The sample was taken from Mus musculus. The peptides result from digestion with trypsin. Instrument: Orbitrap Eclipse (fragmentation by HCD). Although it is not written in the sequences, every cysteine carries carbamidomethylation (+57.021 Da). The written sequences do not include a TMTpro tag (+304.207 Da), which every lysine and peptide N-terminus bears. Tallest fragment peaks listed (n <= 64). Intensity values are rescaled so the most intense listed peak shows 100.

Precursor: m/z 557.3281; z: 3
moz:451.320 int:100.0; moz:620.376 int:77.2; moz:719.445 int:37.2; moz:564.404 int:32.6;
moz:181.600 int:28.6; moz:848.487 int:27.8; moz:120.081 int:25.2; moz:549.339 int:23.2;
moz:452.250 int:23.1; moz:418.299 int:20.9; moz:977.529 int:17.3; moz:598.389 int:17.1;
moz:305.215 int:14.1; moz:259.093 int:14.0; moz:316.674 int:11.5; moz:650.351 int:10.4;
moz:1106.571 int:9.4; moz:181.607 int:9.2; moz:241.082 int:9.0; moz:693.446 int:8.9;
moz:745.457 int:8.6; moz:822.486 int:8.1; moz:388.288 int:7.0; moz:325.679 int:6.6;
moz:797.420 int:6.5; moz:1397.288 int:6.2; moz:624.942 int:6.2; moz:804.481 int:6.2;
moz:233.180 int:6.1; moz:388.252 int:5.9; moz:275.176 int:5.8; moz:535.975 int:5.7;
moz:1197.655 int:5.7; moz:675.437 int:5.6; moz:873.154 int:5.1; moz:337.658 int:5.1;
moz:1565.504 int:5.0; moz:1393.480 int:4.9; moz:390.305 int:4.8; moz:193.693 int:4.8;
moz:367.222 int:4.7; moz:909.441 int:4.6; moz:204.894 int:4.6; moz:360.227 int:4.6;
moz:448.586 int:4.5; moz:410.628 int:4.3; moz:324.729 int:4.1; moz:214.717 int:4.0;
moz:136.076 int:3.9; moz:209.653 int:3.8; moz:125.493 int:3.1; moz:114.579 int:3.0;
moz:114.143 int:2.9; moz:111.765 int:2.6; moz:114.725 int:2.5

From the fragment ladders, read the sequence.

The precursor at m/z 557.3281, charge 3+, has a neutral mass of 1668.962 Da.

y ladder (C-terminus first), start = water + proton (19.018):
y1 451.320: +432.302 = K(+304.21)
y2 564.404: +113.084 = L/I
y3 693.446: +129.042 = E
y4 822.486: +129.040 = E
Whole peptide (MH+) minus the last y ion: 847.48 = an unassigned stretch

b series (read from the N-terminus; start 1.007, a proton):
b1 418.299: +417.292 = L/I with the terminal +304.21
b2 549.339: +131.040 = M
b3 620.376: +71.037 = A
b4 719.445: +99.069 = V
b5 848.487: +129.042 = E
b6 977.529: +129.042 = E
b7 1106.571: +129.042 = E
Mass difference, last b ion to MH+ minus H2O: 545.39 = possibly K(+304.21) + L/I

The peptide that matches is LMAVEEELK, with a calculated mass of 1668.962 Da. Telling L from I takes more than these masses.

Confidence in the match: confident
Fragment assignments: int EE-H2O 241.082; int EE 259.093; intact tag 305.215; a1 390.305; b1 418.299; y1 451.320; b2 549.339; y2 564.404; b3 620.376; y3-H2O 675.437; y3 693.446; b4 719.445; y4-H2O 804.481; y4 822.486; b5 848.487; b6 977.529; b7 1106.571